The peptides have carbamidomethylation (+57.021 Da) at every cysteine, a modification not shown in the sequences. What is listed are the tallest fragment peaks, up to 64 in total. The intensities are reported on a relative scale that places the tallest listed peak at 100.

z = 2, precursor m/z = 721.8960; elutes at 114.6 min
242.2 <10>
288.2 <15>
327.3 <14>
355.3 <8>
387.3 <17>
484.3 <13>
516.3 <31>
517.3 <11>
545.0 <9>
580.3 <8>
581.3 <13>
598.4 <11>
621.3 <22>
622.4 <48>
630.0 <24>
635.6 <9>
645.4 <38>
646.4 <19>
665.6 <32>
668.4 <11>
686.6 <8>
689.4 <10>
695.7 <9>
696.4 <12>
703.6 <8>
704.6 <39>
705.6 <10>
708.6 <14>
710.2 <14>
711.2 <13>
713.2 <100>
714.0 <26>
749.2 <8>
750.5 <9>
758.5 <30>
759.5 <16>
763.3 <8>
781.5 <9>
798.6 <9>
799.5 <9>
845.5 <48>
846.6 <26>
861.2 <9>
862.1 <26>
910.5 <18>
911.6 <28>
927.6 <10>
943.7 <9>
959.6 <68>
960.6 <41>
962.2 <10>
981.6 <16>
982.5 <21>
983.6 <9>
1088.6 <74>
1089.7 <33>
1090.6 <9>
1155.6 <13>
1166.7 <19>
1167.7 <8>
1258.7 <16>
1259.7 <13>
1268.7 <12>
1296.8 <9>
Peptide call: IAGLENSLEEVIR
Probability: 0.99
Modified residues: none
Monoisotopic mass: 1441.7777 Da
Mass error: -0.1 ppm
Share of listed intensity explained: 65%
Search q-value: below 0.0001
Order taken from the database: none
Interpreted peaks: 713.2 is prec-H2O(2+), 1088.6 is y9, 959.6 is y8, 845.5 is y7, 960.6 is y8+i, 645.4 is y5, 1089.7 is y9+i, 665.6 is y12(2+), 516.3 is y4, 758.5 is y6, 846.6 is y7+i, 630.0 is y11(2+), 646.4 is y5+i, 910.5 is b9-NH3, 387.3 is y3, 759.5 is y6+i, 1258.7 is y11, 288.2 is y2, 327.3 is a4, 581.3 is b6-NH3, 484.3 is b5, 1155.6 is b11, 1259.7 is y11+i, 1268.7 is b12, 598.4 is b6, 517.3 is y4+i, 668.4 is b7-NH3, 927.6 is b9, 242.2 is b3, 798.6 is b8, 781.5 is b8-NH3, 545.0 is y9(2+), 580.3 is b6-H2O, 355.3 is b4

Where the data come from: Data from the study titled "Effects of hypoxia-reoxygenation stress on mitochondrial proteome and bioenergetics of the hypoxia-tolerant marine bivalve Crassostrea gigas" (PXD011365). Organism(s): Magallana gigas. Conditions of this sample: material: gill mitochondria; extract: phosphoprotein-enriched mitochondrial proteins. Proteins were proteolysed with trypsin. Fragmentation = CID. Low-resolution MS/MS; allow 0.5 m/z on fragment masses.